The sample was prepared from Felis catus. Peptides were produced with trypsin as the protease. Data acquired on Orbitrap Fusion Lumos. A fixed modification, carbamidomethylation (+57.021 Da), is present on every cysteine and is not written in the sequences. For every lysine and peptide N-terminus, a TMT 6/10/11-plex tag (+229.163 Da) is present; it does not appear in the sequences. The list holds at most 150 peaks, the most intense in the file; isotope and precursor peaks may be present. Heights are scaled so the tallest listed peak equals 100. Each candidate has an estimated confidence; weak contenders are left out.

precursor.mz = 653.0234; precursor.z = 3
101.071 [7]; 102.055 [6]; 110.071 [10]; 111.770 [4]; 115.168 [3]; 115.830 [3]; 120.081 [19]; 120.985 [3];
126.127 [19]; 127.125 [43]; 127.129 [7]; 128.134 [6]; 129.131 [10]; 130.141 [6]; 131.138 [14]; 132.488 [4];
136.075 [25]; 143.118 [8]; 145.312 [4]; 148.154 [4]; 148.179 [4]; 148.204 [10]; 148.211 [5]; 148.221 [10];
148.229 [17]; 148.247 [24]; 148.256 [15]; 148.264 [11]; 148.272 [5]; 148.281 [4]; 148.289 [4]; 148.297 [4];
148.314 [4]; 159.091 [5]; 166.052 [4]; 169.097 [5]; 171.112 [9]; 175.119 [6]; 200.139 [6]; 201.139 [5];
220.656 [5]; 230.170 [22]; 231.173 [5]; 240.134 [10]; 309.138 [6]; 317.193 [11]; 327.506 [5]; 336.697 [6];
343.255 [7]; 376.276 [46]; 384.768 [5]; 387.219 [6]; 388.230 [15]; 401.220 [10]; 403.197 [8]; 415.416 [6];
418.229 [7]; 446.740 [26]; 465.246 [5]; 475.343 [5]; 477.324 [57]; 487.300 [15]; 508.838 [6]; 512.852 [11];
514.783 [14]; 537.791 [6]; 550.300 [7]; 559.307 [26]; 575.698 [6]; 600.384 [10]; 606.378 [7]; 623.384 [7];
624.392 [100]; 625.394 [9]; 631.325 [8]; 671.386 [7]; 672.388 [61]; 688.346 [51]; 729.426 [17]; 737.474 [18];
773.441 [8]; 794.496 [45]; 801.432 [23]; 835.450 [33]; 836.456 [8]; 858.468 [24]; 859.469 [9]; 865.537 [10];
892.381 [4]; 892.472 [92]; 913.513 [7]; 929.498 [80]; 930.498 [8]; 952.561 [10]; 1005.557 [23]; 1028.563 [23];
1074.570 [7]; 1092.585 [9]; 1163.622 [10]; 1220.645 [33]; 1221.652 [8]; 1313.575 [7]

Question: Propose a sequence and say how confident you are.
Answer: EQGSGLQVAEELVAAAR, probability 0.99

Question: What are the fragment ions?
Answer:
| m/z | ion |
|---|---|
| 929.498 | b7 |
| 688.346 | b5 |
| 127.125 | reporter ion |
| 858.468 | y8 |
| 801.432 | b6 |
| 1028.563 | b8 |
| 230.170 | cleaved tag |
| 126.127 | reporter ion |
| 729.426 | y7 |
| 388.230 | y4 |
| 487.300 | y5 |
| 131.138 | reporter ion |
| 317.193 | y3 |
| 600.384 | y6 |
| 129.131 | reporter ion |
| 859.469 | y8 isotope |
| 930.498 | b7 isotope |
| 773.441 | a6 |
| 631.325 | b4 |
| 127.129 | reporter ion |
| 101.071 | imm. Q |
| 102.055 | imm. E |
| 175.119 | y1 |
| 130.141 | reporter ion |
| 128.134 | reporter ion |
| 231.173 | cleaved tag isotope |

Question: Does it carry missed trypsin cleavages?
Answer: No site was missed.

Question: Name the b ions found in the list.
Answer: b4, b5, b6, b7 and b8.

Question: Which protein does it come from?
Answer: PPM-type phosphatase domain-containing protein (PPM1F, A0ABI8A8B7), residues 382 to 398.

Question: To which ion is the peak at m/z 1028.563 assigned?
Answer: m/z 1028.563 corresponds to b8, i.e. the first 8 residues (EQGSGLQV), charge 1+.